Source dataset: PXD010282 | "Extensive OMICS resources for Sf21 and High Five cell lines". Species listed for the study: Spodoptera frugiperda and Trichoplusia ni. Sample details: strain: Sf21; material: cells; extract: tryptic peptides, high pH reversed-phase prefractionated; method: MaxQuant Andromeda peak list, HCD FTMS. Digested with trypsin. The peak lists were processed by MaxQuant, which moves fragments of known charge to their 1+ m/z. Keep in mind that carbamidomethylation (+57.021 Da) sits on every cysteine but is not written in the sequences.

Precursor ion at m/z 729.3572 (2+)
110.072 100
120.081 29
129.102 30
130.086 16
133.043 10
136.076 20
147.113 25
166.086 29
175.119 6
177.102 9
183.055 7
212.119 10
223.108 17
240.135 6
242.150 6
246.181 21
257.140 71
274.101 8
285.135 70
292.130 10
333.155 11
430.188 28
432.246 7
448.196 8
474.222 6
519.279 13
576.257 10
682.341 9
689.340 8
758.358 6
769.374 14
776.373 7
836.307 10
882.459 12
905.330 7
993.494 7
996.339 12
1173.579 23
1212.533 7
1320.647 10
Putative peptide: HFYQLSYSGEVK
How sure: almost certain
Elemental formula: C68H96N16O20; Intensity explained: 79%; Bond coverage: 10 of 11; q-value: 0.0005
Identified fragments:
110.072 100 imm(H)
120.081 29 imm(F)
129.102 30 y1-H2O
130.086 16 y1-NH3
133.043 10 unassigned
136.076 20 imm(Y)
147.113 25 y1
166.086 29 unassigned
175.119 6 unassigned
177.102 9 unassigned
183.055 7 unassigned
212.119 10 unassigned
223.108 17 unassigned
240.135 6 unassigned
242.150 6 internal QL
246.181 21 y2
257.140 71 a2
274.101 8 unassigned
285.135 70 b2
292.130 10 internal YQ
333.155 11 unassigned
430.188 28 b3-H2O
432.246 7 y4
448.196 8 b3
474.222 6 unassigned
519.279 13 y5
576.257 10 b4
682.341 9 y6
689.340 8 b5
758.358 6 b6-H2O
769.374 14 y7
776.373 7 b6
836.307 10 unassigned
882.459 12 y8
905.330 7 unassigned
993.494 7 y9-NH3
996.339 12 unassigned
1173.579 23 y10
1212.533 7 b10
1320.647 10 y11